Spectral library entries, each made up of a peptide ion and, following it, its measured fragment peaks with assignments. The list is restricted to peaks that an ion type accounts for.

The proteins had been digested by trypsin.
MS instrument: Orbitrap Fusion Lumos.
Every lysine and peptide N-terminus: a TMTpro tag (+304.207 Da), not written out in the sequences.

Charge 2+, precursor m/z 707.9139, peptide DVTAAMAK
305.214=28.3 "cleaved tag"
420.241=97.1 "b1+"
451.320=67.4 "y1+"
491.315=9.1 "a2+"
519.309=38.9 "b2+"
522.357=51.8 "y2+"
592.360=4.3 "a3+"
620.357=38.8 "b3+"
653.397=49.2 "y3+"
663.399=10.2 "a4+"
673.380=11.4 "b4-H2O+"
691.394=57.7 "b4+"
698.910=12.8 "parent-H2O++"
724.434=44.1 "y4+"
762.431=100.0 "b5+"
795.473=20.2 "y5+"
865.473=7.4 "a6+"
893.471=68.3 "b6+"
896.520=40.6 "y6+"
964.507=44.2 "b7+"
995.587=31.8 "y7+"
ID confidence: 99%

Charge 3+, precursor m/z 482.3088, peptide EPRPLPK
274.690=6.7 "y2++"
305.214=12.0 "cleaved tag"
344.209=11.7 "b3++"
384.221=9.4 "b4-NH3++"
406.262=13.7 "a1+"
434.257=81.1 "b1+"
451.320=12.2 "y1+"
497.820=3.6 "y6-NH3++"
506.335=100.0 "y6++"
548.373=54.3 "y2+"
670.384=21.4 "b3-NH3+"
758.508=16.4 "y4+"
ID confidence: 95%